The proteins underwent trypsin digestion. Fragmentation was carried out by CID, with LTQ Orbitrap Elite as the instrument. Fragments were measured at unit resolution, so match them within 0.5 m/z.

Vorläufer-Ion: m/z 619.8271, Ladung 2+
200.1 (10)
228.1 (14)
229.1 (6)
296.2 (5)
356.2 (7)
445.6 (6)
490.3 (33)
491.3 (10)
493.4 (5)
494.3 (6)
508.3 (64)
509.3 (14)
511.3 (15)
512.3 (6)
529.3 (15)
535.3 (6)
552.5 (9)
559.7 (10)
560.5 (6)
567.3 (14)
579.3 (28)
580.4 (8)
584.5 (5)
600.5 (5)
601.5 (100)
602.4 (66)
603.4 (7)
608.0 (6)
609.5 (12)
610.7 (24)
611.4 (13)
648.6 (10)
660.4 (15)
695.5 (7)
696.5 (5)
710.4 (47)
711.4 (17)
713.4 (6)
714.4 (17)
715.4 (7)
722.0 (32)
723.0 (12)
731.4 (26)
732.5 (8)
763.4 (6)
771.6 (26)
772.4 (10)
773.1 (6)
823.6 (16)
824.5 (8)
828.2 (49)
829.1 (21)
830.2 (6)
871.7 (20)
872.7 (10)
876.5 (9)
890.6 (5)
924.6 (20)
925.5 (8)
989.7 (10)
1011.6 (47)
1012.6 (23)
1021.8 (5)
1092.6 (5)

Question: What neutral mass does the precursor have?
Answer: By the relation M = (m/z − 1.00728) × 2, M is 1237.640 Da.

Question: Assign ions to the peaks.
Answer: 508.3 (y(4)+) | 579.3 (y(5)+) | 710.4 (y(6)+) | 823.6 (y(7)+) | 924.6 (y(8)+) | 1011.6 (y(9)+) | 228.1 (b(2)+) | 529.3 (b(5)+) | 660.4 (b(6)+) | 731.4 (b(7)+) | 1092.6 (b(10)+) | 490.3 (y(4)-H2O+) | 511.3 (b(5)-H2O+) | 713.4 (b(7)-H2O+) | 714.4 (b(7)-NH3+) | 200.1 (a(2)+) | 610.7 (prec-H2O++) | 509.3 (y(4)+ 13C) | 580.4 (y(5)+ 13C) | 711.4 (y(6)+ 13C) | 715.4 (b(7)-NH3+ 13C) | 732.5 (b(7)+ 13C) | 824.5 (y(7)+ 13C) | 925.5 (y(8)+ 13C) | 1012.6 (y(9)+ 13C)

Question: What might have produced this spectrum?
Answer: NLSTLMAPTYK
Reliability: confident

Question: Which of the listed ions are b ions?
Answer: b2, b5, b6, b7 and b10.

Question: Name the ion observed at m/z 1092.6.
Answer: Ion b(10)+ is the peak at m/z 1092.6: the first 10 residues (NLSTLMAPTY), charge 1+.

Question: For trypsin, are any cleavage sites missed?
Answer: Zero.